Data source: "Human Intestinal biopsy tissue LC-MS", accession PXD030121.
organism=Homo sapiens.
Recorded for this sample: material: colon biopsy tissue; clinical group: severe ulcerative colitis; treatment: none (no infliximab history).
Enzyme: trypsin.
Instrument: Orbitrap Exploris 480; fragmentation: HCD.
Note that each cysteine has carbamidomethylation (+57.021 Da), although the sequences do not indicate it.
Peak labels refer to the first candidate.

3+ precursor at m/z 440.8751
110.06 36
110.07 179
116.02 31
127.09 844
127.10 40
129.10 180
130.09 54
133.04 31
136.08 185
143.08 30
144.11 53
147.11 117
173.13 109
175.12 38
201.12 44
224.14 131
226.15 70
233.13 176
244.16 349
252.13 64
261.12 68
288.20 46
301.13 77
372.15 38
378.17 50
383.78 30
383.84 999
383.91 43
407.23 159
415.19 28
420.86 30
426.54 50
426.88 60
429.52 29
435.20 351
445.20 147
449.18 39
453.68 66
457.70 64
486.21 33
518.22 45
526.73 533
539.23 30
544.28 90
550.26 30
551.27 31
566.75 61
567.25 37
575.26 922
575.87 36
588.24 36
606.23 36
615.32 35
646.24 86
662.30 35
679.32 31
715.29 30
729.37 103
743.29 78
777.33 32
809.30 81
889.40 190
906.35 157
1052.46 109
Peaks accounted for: y_1 +K = 147.11 | y_2 +P = 244.16 | y_3 +Y = 407.23 | y_4 +H = 544.28 | y_5 +A = 615.32 | y_6 +N = 729.37 | y_7 +C = 889.40 | y_7^2 = 445.20 | y_8 +Y = 1052.46 | y_8^2 = 526.73 | y_9^2 +P = 575.26 | y_9^3 = 383.84 | b_6 = 777.33 | b_7^2 +H = 457.70 | b_8^2 +Y = 539.23 | y_1-H2O = 129.10 | y_1-NH3 = 130.09 | y_2-H2O = 226.15 | y_8-NH3^2 = 518.22 | b_2-NH3 = 252.13 | b_3-NH3 = 415.19 | b_7-NH3^2 = 449.18 | a_1 = 144.11 | precursor-NH3^3 = 435.20 | int(PY-CO) = 233.13 | int(PY) = 261.12 | int(HY) = 301.13 | int(NAHY) = 486.21 | int(PYCNA) = 606.23 | int(PYCNAH) = 743.29 | Imm-H = 110.07 | Imm-C(cam) = 133.04 | Imm-Y = 136.08
Top candidate: K[+43.0058]PYCNAHYPK - very likely, 85%; alternatively anything else - long shot, 15%
Calculated mass: 1319.6081 Da | Precursor mass error: -3.5 ppm | Cleavages seen: 9 of 9